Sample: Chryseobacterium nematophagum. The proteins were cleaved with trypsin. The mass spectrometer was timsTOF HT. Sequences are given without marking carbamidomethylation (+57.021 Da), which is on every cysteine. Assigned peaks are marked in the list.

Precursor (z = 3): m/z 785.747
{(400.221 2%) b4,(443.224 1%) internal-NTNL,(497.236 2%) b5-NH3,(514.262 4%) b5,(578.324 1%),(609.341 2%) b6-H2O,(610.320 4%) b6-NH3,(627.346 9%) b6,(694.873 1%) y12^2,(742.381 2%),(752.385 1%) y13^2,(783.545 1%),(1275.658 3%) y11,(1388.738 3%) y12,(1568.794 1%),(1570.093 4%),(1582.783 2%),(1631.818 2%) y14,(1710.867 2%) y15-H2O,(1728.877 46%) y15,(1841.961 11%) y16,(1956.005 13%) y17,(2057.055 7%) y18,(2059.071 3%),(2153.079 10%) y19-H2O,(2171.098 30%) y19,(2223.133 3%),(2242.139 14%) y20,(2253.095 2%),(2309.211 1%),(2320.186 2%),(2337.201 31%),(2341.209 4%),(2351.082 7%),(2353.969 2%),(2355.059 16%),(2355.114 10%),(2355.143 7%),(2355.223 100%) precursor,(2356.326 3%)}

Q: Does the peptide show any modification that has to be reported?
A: No, there is none to report.

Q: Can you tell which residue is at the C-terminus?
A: Lysine, K.

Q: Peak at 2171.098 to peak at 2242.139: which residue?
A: Taking the difference yields 71.041, in agreement with alanine (A), residue mass 71.037.

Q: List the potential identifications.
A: IANTNLPQDISERPIDESSKK
Estimated probability: 99%

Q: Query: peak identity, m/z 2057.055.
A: Assignment for m/z 2057.055: y18, i.e. the last 18 residues (TNLPQDISERPIDESSKK), charge 1+.

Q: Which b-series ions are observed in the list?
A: b4, b5 and b6.